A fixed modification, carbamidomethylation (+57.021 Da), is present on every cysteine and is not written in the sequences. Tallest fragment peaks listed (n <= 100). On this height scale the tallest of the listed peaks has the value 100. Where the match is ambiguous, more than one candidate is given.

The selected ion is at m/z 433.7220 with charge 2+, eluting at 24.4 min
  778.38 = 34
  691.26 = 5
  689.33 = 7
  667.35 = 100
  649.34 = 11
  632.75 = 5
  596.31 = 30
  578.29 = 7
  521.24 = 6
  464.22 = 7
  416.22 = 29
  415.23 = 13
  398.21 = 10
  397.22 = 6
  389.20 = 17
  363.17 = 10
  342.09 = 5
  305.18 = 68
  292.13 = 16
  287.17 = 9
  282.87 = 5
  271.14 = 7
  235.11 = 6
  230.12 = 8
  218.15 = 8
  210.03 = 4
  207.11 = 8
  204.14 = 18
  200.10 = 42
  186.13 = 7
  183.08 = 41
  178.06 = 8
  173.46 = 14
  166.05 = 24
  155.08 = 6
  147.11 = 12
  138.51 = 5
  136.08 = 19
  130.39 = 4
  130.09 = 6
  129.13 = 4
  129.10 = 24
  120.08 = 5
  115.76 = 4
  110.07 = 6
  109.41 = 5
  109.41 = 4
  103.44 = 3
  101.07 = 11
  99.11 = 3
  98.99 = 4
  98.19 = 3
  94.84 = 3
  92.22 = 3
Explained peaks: 147.11 = y1+, 204.14 = y2+, 305.18 = y3+, 596.31 = y5+, 667.35 = y6+, 398.21 = y7++, 200.10 = b2+, 271.14 = b3+, 129.10 = y1-H2O+, 130.09 = y1-NH3+, 186.13 = y2-H2O+, 287.17 = y3-H2O+, 415.23 = y4-H2O+, 416.22 = y4-NH3+, 578.29 = y5-H2O+, 649.34 = y6-H2O+, 778.38 = y7-NH3+, 389.20 = y7-H2O++, 183.08 = b2-NH3+, 207.11 = AY-CO internal, 230.12 = QT internal, 235.11 = AY internal, 292.13 = YQ internal, 363.17 = QAY internal, 464.22 = AYQT internal, 101.07 = imm Q, 136.08 = imm Y
Peptide: AQAYQTGK - 99%
Formula: C37H59N11O13 | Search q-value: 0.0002

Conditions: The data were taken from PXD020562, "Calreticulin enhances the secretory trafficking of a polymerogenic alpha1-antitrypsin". Sampled organism(s): Homo sapiens. Protein digestion was performed with trypsin. Precursor fragmentation: HCD.